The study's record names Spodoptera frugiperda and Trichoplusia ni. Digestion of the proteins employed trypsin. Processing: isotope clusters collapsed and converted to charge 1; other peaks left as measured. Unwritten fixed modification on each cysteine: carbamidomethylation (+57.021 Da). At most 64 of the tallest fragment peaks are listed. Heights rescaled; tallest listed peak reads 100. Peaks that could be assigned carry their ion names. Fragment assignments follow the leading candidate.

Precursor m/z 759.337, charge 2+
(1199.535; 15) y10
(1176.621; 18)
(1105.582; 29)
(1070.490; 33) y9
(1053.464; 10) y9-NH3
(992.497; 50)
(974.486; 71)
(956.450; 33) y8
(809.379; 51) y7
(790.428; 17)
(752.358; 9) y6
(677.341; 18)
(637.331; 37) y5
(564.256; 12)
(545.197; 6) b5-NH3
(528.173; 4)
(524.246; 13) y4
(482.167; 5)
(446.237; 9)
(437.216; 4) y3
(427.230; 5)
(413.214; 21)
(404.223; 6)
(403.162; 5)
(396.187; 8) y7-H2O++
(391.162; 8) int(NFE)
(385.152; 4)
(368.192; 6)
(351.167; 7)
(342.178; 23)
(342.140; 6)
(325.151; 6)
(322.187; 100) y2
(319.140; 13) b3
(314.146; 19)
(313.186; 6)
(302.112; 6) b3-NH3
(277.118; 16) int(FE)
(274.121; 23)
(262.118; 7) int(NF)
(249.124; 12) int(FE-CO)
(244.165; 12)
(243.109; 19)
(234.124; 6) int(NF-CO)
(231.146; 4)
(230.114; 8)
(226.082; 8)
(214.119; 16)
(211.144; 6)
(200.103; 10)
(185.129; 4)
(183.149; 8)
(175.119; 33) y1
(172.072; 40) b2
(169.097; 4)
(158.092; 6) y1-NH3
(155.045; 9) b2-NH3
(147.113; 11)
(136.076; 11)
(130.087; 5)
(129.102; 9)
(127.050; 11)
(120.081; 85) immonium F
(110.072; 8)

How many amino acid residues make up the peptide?
It contains 13 residues.

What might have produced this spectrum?
GNFENFGDISDFR
Certainty: 0.99